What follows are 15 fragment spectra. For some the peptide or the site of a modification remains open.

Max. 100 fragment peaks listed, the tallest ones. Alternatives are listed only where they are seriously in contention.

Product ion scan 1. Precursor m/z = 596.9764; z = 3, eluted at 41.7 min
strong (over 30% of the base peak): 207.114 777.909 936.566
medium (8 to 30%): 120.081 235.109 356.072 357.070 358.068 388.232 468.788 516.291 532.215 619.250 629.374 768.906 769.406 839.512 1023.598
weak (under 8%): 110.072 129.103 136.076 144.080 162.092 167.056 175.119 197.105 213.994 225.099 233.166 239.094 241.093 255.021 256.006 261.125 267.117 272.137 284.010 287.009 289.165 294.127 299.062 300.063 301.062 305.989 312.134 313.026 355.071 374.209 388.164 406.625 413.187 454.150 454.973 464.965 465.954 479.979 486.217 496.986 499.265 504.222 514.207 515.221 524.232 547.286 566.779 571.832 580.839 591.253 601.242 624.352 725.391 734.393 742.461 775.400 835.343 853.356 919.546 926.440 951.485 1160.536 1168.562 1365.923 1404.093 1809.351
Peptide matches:
- SFSGYSHSPPLLQVNR [very high]
Bonds covered: 13 of 15; Neutral mass: 1787.907 Da
Interpreted peaks: 207.114: a2; 936.566: y8; 777.909: y14^2+; 235.109: b2; 516.291: y4; 1023.598: y9; 120.081: imm F; 629.374: y5; 769.406: y14-H2O^2+ isotope; 468.788: y8^2+; 839.512: y7; 768.906: y14-H2O^2+; 388.232: y3; 734.393: y13^2+; 225.099: SH internal; 742.461: y6; 110.072: imm H; 136.076: imm Y; 571.832: y10-H2O^2+; 919.546: y8-NH3; 725.391: y13-H2O^2+; 175.119: y1; 853.356: b8; 835.343: b8-H2O; 312.134: SHS internal; 580.839: y10^2+; 524.232: b10^2+; 1160.536: b11; 499.265: y4-NH3; 624.352: y11^2+; 272.137: y2-NH3; 388.164: YSH internal; 289.165: y2; 197.105: SH-CO internal

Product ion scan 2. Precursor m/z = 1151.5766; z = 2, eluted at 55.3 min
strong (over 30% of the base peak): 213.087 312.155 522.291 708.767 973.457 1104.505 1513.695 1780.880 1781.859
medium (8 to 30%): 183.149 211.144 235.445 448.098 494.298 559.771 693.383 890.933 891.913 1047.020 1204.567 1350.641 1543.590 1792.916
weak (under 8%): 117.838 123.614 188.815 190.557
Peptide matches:
- PIPDVPAVYFVMPTEENIDR [high]
Bonds covered: 6 of 19; Neutral mass: 2301.139 Da
Interpreted peaks: 312.155: PDV internal; 1780.880: y15; 1513.695: y12; 213.087: PD internal; 973.457: y8; 522.291: b5; 1104.505: y9; 890.933: y15^2+; 1350.641: y11; 183.149: a2; 211.144: b2; 494.298: a5

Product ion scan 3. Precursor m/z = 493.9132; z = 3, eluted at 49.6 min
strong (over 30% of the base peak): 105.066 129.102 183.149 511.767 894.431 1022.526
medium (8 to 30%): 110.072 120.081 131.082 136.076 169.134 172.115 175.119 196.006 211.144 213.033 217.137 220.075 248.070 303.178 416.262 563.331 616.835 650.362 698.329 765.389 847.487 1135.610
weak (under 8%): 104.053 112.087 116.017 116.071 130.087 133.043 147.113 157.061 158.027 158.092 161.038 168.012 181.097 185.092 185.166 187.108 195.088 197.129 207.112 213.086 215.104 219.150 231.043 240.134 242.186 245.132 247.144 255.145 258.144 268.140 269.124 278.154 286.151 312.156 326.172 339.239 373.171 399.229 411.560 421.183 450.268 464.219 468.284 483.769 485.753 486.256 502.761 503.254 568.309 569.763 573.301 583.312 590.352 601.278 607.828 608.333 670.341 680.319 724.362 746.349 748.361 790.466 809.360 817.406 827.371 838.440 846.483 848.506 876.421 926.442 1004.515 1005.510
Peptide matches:
- SC[+57.0215]PIKEDSFLQR [very high]
Bonds covered: 10 of 11; Neutral mass: 1478.718 Da
Interpreted peaks: 183.149: PI-CO internal; 1022.526: y8; 894.431: y7; 511.767: y8^2+; 650.362: y5; 616.835: y10^2+; 765.389: y6; 248.070: b2; 416.262: y3; 120.081: imm F; 220.075: a2; 175.119: y1; 211.144: PI internal; 303.178: y2; 1135.610: y9; 563.331: y4; 568.309: y9^2+; 503.254: y8-NH3^2+; 876.421: y7-H2O; 286.151: y2-NH3; 468.284: PIKE internal; 240.134: KE-H2O internal; 242.186: IK internal; 339.239: PIK internal; 133.043: imm C(cam); 583.312: PIKED internal; 373.171: KED internal; 670.341: PIKEDS internal; 411.560: y10^3+; 1004.515: y8-H2O; 486.256: IKED internal; 158.092: y1-NH3; 607.828: y10-H2O^2+; 748.361: y6-NH3; 258.144: KE internal; 112.087: imm R-NH3; 502.761: y8-H2O^2+

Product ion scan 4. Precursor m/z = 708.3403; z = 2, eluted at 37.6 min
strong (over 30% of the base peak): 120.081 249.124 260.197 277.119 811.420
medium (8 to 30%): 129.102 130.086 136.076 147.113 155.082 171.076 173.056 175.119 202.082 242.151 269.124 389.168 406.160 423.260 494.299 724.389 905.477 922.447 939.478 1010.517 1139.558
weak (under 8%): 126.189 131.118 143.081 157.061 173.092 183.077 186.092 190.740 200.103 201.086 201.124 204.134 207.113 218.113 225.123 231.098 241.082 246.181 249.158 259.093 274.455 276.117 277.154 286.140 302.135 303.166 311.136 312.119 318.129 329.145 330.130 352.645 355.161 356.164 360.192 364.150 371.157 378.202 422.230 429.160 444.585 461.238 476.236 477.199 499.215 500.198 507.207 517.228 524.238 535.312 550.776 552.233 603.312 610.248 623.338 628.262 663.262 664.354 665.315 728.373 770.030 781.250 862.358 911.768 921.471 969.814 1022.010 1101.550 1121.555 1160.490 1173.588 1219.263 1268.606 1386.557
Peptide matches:
- FEEAQSTEAYLK [very high]
Bonds covered: 11 of 11; Neutral mass: 1414.666 Da
Interpreted peaks: 249.124: a2; 120.081: imm F; 277.119: b2; 811.420: y7; 260.197: y2; 147.113: y1; 1010.517: y9; 1139.558: y10; 406.160: b3; 494.299: y4; 423.260: y3; 129.102: y1-H2O; 939.478: y8; 136.076: imm Y; 922.447: y8-NH3; 389.168: STEA internal; 130.086: y1-NH3; 724.389: y6; 623.338: y5; 312.119: EEA-H2O internal; 330.130: EEA internal; 231.098: TE internal; 329.145: EAQ internal; 302.135: TEA internal; 259.093: EE internal; 200.103: AQ internal; 921.471: y8-H2O; 201.086: EA internal; 183.077: EA-H2O internal; 277.154: YL internal; 173.092: EA-CO internal; 477.199: b4; 311.136: EAQ-H2O internal; 364.150: EAY internal; 1121.555: y10-H2O; 1268.606: y11; 241.082: EE-H2O internal; 461.238: y8-H2O^2+; 249.158: YL-CO internal; 318.129: STE internal

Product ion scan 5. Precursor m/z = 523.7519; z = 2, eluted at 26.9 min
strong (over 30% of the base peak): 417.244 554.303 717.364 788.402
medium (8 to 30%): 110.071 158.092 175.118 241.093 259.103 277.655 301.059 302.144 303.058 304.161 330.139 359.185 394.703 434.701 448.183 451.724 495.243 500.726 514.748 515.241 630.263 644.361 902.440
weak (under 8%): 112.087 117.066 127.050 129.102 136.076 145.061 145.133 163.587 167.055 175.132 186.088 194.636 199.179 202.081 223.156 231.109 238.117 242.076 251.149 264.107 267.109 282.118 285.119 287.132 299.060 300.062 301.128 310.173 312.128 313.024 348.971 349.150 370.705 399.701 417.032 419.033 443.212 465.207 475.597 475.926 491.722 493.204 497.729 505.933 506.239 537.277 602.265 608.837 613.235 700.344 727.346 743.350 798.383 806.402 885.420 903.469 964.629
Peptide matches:
- GSNAYHIER [very high]
Bonds covered: 8 of 8; Neutral mass: 1045.489 Da
Interpreted peaks: 554.303: y4; 717.364: y5; 417.244: y3; 788.402: y6; 515.241: prec-NH3^2+; 175.118: y1; 304.161: y2; 330.139: b4; 259.103: b3; 277.655: y4^2+; 451.724: y7^2+; 394.703: y6^2+; 514.748: prec-H2O^2+; 902.440: y7; 110.071: imm H; 302.144: a4; 359.185: y5^2+; 495.243: y8^2+; 630.263: b6; 241.093: b3-H2O; 158.092: y1-NH3; 136.076: imm Y; 443.212: y7-NH3^2+; 145.061: b2; 602.265: a6; 301.128: YH internal; 537.277: y4-NH3; 743.350: b7; 312.128: b4-H2O; 885.420: y7-NH3; 700.344: y5-NH3; 117.066: a2; 186.088: NA internal; 493.204: b5; 251.149: HI internal; 231.109: a3; 465.207: a5; 202.081: SN internal; 613.235: b6-NH3; 242.076: b3-NH3; 349.150: NAY internal; 287.132: y2-NH3; 223.156: HI-CO internal; 127.050: b2-H2O; 112.087: imm R-NH3

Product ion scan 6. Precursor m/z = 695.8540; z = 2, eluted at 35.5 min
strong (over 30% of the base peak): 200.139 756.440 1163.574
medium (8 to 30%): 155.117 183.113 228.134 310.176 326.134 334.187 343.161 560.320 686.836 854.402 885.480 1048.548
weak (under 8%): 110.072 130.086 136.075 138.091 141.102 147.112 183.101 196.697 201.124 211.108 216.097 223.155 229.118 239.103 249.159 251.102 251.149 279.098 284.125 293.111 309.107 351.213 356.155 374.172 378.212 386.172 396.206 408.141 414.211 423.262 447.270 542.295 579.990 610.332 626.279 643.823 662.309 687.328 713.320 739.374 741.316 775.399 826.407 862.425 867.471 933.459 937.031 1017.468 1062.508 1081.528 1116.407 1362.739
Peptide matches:
- NIDYEPVHLYK [very high]
Bonds covered: 8 of 10; Neutral mass: 1389.693 Da
Interpreted peaks: 200.139: a2; 1163.574: y9; 756.440: y6; 228.134: b2; 343.161: b3; 560.320: y4; 1048.548: y8; 885.480: y7; 326.134: b3-NH3; 310.176: y2; 334.187: PVH internal; 136.075: imm Y; 867.471: y7-H2O; 447.270: PVHL internal; 251.102: DY-CO internal; 251.149: HL internal; 610.332: PVHLY internal; 110.072: imm H; 211.108: b2-NH3; 408.141: DYE internal; 279.098: DY internal; 414.211: HLY internal; 1081.528: b9; 147.112: y1; 423.262: y3; 201.124: ID-CO internal; 293.111: YE internal; 229.118: ID internal; 130.086: y1-NH3; 223.155: HL-CO internal

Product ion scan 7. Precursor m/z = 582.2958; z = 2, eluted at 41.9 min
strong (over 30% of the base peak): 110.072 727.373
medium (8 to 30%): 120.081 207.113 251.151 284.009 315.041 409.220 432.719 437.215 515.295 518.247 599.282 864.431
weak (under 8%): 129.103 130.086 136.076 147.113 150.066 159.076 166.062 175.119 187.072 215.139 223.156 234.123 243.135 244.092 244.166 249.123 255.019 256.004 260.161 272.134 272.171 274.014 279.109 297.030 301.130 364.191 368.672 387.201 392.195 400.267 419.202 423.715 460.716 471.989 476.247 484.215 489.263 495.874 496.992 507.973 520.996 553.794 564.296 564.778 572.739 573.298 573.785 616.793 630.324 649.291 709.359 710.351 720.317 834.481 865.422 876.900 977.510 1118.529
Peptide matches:
- GELHPDDRPK [very high]
Bonds covered: 8 of 9; Neutral mass: 1162.577 Da
Interpreted peaks: 727.373: y6; 110.072: imm H; 437.215: b4; 409.220: a4; 515.295: y4; 432.719: y7^2+; 251.151: LH internal; 864.431: y7; 400.267: y3; 129.103: y1-H2O; 489.263: y8^2+; 484.215: PDDR internal; 423.715: y7-H2O^2+; 187.072: b2; 223.156: LH-CO internal; 649.291: b6; 710.351: y6-NH3; 630.324: y5; 147.113: y1; 573.785: prec-NH3^2+; 709.359: y6-H2O; 364.191: y6^2+; 244.166: y2; 215.139: EL-CO internal; 977.510: y8; 130.086: y1-NH3; 243.135: EL internal; 460.716: b8^2+; 272.134: DR internal; 159.076: a2; 419.202: b4-H2O

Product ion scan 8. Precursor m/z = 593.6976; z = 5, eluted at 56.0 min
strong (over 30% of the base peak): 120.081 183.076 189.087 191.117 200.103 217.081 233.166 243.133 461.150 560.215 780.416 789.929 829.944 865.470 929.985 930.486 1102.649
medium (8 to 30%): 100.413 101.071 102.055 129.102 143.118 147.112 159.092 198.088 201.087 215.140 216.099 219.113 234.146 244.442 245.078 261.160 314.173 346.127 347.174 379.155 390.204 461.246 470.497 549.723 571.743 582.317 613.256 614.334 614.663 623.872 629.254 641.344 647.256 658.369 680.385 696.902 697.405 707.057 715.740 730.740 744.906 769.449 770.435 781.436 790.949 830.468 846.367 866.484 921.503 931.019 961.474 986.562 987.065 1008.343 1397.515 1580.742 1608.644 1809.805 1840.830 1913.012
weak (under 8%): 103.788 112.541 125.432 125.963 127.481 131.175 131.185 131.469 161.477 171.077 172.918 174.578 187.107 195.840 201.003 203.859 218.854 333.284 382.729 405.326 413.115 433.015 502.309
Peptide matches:
- SEEDVSQAFLEAVAEEKPHVKPYFSK [very high]
Bonds covered: 14 of 25; Neutral mass: 2963.452 Da
Interpreted peaks: 780.416: y13^2+; 120.081: imm F; 930.486: y16^2+ isotope; 865.470: y15^2+; 189.087: a2; 929.985: y16^2+; 217.081: b2; 829.944: y14^2+; 461.150: b4; 560.215: b5; 101.071: imm Q; 314.173: LEA internal; 744.906: y12^2+; 680.385: y11^2+; 129.102: y1-H2O; 147.112: y1; 647.256: b6; 629.254: b6-H2O; 234.146: y2; 707.057: y18^3+; 102.055: imm E; 390.204: FLE internal; 347.174: QAF internal; 346.127: b3

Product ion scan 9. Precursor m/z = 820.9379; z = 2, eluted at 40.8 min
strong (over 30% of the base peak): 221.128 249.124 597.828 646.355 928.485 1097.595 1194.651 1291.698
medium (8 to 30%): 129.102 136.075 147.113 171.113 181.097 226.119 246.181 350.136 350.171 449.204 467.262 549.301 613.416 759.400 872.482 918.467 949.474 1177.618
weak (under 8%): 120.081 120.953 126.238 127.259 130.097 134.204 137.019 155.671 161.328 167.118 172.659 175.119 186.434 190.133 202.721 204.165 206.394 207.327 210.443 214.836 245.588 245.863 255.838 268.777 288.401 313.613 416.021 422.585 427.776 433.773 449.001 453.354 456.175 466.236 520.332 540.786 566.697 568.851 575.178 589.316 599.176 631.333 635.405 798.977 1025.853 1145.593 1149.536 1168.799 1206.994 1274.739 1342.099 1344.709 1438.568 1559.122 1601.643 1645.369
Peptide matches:
- TFTPPPQLQQ[+0.9840]QQVK [very low]
- TFTPPPQLQQQ[+0.9840]QVK [very low]
- TFTPPPQLQQQQ[+0.9840]VK [very low]
- TFTPPPQLQ[+0.9840]QQQVK [very low]
Neutral mass: 1639.861 Da
Interpreted peaks under the best match: 597.828: y10^2+; 1194.651: y10; 646.355: y11^2+; 221.128: a2; 1097.595: y9; 1291.698: y11; 249.124: b2; 549.301: y9^2+; 147.113: y1; 129.102: y1-H2O; 226.119: PQ internal; 872.482: y7; 350.171: b3; 759.400: y6; 246.181: y2; 467.262: PQLQ internal; 1177.618: y10-NH3; 120.081: imm F; 589.316: y10-NH3^2+; 540.786: y9-NH3^2+

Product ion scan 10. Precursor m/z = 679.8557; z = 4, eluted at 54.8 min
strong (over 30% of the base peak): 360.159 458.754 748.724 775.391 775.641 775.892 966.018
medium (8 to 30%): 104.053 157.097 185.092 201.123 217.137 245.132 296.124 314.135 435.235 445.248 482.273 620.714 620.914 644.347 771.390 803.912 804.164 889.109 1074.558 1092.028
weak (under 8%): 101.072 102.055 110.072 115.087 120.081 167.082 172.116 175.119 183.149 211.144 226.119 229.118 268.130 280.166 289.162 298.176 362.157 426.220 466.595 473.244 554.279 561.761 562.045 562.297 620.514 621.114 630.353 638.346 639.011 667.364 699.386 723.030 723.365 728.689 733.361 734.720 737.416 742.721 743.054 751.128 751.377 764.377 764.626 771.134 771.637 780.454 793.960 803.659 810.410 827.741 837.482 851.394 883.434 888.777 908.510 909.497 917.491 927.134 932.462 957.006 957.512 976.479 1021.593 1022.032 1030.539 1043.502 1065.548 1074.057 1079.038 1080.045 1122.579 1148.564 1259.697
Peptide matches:
- MLDIPSEPC[+57.0215]SLTIHTIQLIQHNR [very high]
Bonds covered: 19 of 22; Neutral mass: 2715.394 Da
Interpreted peaks: 360.159: b3; 966.018: y16^2+; 748.724: y19^3+; 217.137: a2; 296.124: PSE-H2O internal; 245.132: b2; 644.347: y16^3+; 314.135: PSE internal; 1074.558: y18^2+ isotope; 445.248: a4; 104.053: imm M; 298.176: IPS internal; 554.279: y4; 1122.579: y19^2+; 1074.057: y18^2+; 908.510: y7; 1030.539: y17^2+; 473.244: b4; 957.512: y16-NH3^2+; 667.364: y5; 917.491: y15^2+; 175.119: y1; 837.482: y14^2+; 110.072: imm H; 630.353: y10^2+; 1259.697: y10; 780.454: y6; 737.416: y12^2+; 426.220: y3; 957.006: y16-H2O^2+; 1022.032: y17-NH3^2+; 1065.548: y18-NH3^2+; 793.960: y13^2+; 280.166: IPS-H2O internal; 1021.593: y8; 102.055: imm E; 289.162: y2; 101.072: imm Q

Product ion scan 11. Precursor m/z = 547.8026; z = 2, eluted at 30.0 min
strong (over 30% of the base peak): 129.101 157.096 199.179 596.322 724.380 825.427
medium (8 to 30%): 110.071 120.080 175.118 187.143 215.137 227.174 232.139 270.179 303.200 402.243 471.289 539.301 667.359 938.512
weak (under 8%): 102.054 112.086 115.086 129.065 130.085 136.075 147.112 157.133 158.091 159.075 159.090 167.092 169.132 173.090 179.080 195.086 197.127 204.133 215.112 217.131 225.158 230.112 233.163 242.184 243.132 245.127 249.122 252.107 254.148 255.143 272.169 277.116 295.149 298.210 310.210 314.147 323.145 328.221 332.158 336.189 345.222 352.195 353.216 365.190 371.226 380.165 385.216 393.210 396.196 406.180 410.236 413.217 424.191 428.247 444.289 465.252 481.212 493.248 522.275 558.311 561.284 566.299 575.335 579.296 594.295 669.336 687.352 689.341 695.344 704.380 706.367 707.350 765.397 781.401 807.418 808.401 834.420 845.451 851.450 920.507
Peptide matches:
- [+43.0058]-LITGAGHGIGR [high]
Bonds covered: 10 of 10; Neutral mass: 1093.591 Da
Interpreted peaks: 825.427: y9; 129.101: a1; 724.380: y8; 157.096: b1; 596.322: y6; 402.243: y4; 215.137: IT internal; 270.179: b2; 175.118: y1; 667.359: y7; 110.071: imm H; 539.301: y5; 938.512: y10; 232.139: y2; 187.143: IT-CO internal; 428.247: b4; 410.236: b4-H2O; 197.127: IT-H2O internal; 807.418: y9-H2O; 159.075: TG internal; 195.086: GH internal; 808.401: y9-NH3; 323.145: GAGH internal; 353.216: b3-H2O; 345.222: y3; 167.092: GH-CO internal; 252.107: GHG internal; 158.091: y1-NH3; 707.350: y8-NH3; 413.217: y9^2+; 112.086: imm R-NH3; 522.275: y5-NH3; 242.184: a2; 215.112: y2-NH3; 230.112: TGA internal; 365.190: GHGI internal; 579.296: y6-NH3; 385.216: y4-NH3; 920.507: y10-H2O; 371.226: b3; 845.451: b9-H2O; 129.065: GA internal

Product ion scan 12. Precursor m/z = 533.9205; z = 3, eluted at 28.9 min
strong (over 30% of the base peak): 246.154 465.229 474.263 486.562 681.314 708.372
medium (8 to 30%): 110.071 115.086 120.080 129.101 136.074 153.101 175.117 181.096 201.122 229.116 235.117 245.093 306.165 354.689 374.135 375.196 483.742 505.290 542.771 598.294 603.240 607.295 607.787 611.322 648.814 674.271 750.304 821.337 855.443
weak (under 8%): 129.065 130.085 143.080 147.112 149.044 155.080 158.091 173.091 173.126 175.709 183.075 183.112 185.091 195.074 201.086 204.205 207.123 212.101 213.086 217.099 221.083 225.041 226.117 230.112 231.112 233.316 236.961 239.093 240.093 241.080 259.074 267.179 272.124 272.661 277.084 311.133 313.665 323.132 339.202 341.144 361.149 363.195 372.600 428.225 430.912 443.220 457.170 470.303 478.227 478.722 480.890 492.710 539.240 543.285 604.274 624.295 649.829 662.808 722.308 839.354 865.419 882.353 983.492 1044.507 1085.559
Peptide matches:
- AAPM[+15.9949]ETQFPHVEAR [very high]
Bonds covered: 11 of 13; Neutral mass: 1598.740 Da
Interpreted peaks: 708.372: y6; 486.562: y12^3+; 246.154: y2; 681.314: b7-CH4SO; 474.263: y4; 201.122: VE-CO internal; 306.165: y5^2+; 245.093: PM[+15.9949] internal; 120.080: imm F; 354.689: y6^2+; 855.443: y7; 611.322: y5; 375.196: y3; 229.116: VE internal; 175.117: y1; 607.295: y10^2+; 374.135: PM[+15.9949]E internal; 483.742: y8-NH3^2+; 115.086: a2; 750.304: PM[+15.9949]ETQF internal; 110.071: imm H; 603.240: PM[+15.9949]ETQ internal; 235.117: PH internal; 598.294: y10-H2O^2+; 542.771: y9^2+; 428.225: y7^2+; 230.112: TQ internal; 143.080: b2; 983.492: y8; 183.075: EA-H2O internal; 158.091: y1-NH3; 604.274: b11-H2O^2+; 212.101: TQ-H2O internal; 201.086: EA internal; 173.091: EA-CO internal; 207.123: PH-CO internal; 259.074: M[+15.9949]E-H2O internal; 277.084: M[+15.9949]E internal; 217.099: PM[+15.9949]-CO internal

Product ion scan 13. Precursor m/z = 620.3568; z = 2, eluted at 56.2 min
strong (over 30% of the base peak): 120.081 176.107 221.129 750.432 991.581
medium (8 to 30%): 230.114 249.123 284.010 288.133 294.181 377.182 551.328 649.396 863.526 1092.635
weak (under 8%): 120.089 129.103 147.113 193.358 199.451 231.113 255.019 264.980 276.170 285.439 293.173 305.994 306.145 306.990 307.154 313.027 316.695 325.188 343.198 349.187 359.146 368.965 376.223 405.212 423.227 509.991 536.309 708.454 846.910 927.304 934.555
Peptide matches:
- FTGAITLLEFK [very high]
Bonds covered: 10 of 10; Neutral mass: 1238.699 Da
Interpreted peaks: 991.581: y9; 120.081: imm F; 221.129: a2; 750.432: y6; 863.526: y7; 1092.635: y10; 377.182: b4; 288.133: b3-H2O; 230.114: TGA internal; 249.123: b2; 294.181: y2; 649.396: y5; 536.309: y4; 306.145: b3; 423.227: y3; 349.187: a4; 934.555: y8; 405.212: y3-H2O; 343.198: TGAI internal; 231.113: b2-H2O; 276.170: y2-H2O; 129.103: y1-H2O; 147.113: y1

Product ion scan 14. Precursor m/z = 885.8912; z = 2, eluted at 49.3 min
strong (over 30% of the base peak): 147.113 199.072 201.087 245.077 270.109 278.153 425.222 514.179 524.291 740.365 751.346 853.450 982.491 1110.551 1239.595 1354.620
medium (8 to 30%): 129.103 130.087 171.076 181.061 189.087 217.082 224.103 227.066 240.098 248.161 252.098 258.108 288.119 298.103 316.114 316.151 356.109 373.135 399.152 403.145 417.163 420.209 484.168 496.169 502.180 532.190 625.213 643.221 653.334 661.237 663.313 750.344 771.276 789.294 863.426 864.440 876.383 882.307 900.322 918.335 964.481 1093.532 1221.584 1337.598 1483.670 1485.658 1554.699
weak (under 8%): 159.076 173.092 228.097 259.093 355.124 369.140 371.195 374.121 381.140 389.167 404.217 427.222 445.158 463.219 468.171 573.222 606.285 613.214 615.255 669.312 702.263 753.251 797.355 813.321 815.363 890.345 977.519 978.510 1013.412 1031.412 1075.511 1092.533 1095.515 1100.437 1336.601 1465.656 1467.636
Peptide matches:
- ESAEDEQELSEVFMK [very high]
Bonds covered: 13 of 14; Neutral mass: 1769.768 Da
Interpreted peaks: 740.365: y6; 425.222: y3; 982.491: y8; 853.450: y7; 1354.620: y11; 524.291: y4; 1110.551: y9; 270.109: b3-H2O; 1239.595: y10; 201.087: AE internal; 278.153: y2; 514.179: b5-H2O; 147.113: y1; 245.077: ED internal; 199.072: b2-H2O; 316.114: AED internal; 1093.532: y9-NH3; 643.221: b6-H2O; 900.322: b8-H2O; 653.334: y5; 288.119: b3; 399.152: b4-H2O; 1483.670: y12; 217.082: b2; 258.108: EQ internal; 964.481: y8-H2O; 502.180: EDEQ internal; 129.103: y1-H2O; 130.087: y1-NH3; 532.190: b5; 417.163: b4; 771.276: b7-H2O; 298.103: AED-H2O internal; 189.087: a2; 1221.584: y10-H2O; 356.109: EDE-H2O internal; 661.237: b6; 316.151: SEV internal; 403.145: SAED internal; 240.098: EQ-H2O internal; 789.294: b7; 918.335: b8; 1554.699: y13; 373.135: DEQ internal; 1337.598: y11-NH3; 227.066: ED-H2O internal; 159.076: SA internal; 374.121: EDE internal; 445.158: AEDE internal; 1013.412: b9-H2O; 389.167: a4; 1092.533: y9-H2O; 1465.656: y12-H2O; 355.124: DEQ-H2O internal; 371.195: QEL internal; 1336.601: y11-H2O; 1031.412: b9; 463.219: SEVF internal; 173.092: AE-CO internal; 1100.437: b10-H2O

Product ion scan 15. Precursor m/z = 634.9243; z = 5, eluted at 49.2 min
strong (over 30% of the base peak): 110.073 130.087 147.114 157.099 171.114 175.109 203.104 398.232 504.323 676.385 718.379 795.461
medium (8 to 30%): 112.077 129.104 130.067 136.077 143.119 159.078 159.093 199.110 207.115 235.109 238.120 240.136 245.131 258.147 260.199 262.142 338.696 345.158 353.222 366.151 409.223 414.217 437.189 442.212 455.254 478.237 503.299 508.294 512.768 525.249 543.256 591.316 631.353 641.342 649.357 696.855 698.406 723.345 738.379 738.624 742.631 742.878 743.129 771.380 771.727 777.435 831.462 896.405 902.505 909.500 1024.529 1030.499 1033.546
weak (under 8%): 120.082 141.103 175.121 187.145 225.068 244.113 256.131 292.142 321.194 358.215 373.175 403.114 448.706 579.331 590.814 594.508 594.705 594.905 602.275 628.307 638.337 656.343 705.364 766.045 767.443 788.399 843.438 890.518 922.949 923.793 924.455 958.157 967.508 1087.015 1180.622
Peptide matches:
- RNKVTPN[+0.9840]GYTLDQC[+57.0215]IQTGVDNPGHPFIK [moderate]
- RN[+0.9840]KVTPNGYTLDQC[+57.0215]IQTGVDNPGHPFIK [very low]
- RNKVTPNGYTLDQ[+0.9840]C[+57.0215]IQTGVDNPGHPFIK [very low]
Neutral mass: 3169.585 Da
Interpreted peaks under the best match: 130.087: y1-NH3; 504.323: y4; 795.461: y7; 398.232: y7^2+; 110.073: imm H; 147.114: y1; 129.104: y1-H2O; 698.406: y6; 258.147: TGV internal; 1024.529: y9; 641.342: y12^2+; 240.136: TGV-H2O internal; 455.254: y8^2+; 909.500: y8; 136.077: imm Y; 696.855: y13-NH3^2+; 512.768: y9^2+; 260.199: y2; 321.194: y5^2+; 1180.622: y11; 590.814: y11^2+; 292.142: PGH internal; 358.215: PFI internal; 373.175: TGVD internal; 705.364: y13^2+; 120.082: imm F

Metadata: Source species: Homo sapiens. Peptides were fragmented with HCD.